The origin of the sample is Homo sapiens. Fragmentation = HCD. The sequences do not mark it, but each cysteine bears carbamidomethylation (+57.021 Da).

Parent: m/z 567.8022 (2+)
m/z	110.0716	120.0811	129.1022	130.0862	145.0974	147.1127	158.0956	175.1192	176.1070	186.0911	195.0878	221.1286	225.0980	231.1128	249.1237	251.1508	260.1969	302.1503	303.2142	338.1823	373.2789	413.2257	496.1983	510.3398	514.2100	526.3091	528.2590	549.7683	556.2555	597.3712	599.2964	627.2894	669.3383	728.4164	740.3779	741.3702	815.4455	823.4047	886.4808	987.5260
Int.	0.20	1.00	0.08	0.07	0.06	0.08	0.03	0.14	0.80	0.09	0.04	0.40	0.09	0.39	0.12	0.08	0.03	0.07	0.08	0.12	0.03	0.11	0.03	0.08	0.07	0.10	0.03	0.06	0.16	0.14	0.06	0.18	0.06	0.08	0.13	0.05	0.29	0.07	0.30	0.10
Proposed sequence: FTASMSHLLK
P(correct): 99%
Precursor mass error: -0.4 ppm | Share of listed intensity explained: 62% | Cleavages seen: 9 of 9 | Protein: MTOR-associated protein MEAK7 (MEAK7, Q6P9B6) | Protein positions: 91-100 | Protein's organism: Homo sapiens | Neutral mass: 1133.590 Da
Interpreted peaks: {"immonium H": 110.0716, "immonium F": 120.0811, "y1-H2O": 129.1022, "y1-NH3": 130.0862, "y1": 147.1127, "a2": 221.1286, "int(SH)": 225.0980, "b2-H2O": 231.1128, "b2": 249.1237, "int(HL)": 251.1508, "y2": 260.1969, "b3-H2O": 302.1503, "int(SHL)": 338.1823, "y3": 373.2789, "y4": 510.3398, "y5": 597.3712, "y6": 728.4164, "y7": 815.4455, "y8": 886.4808, "y9": 987.5260}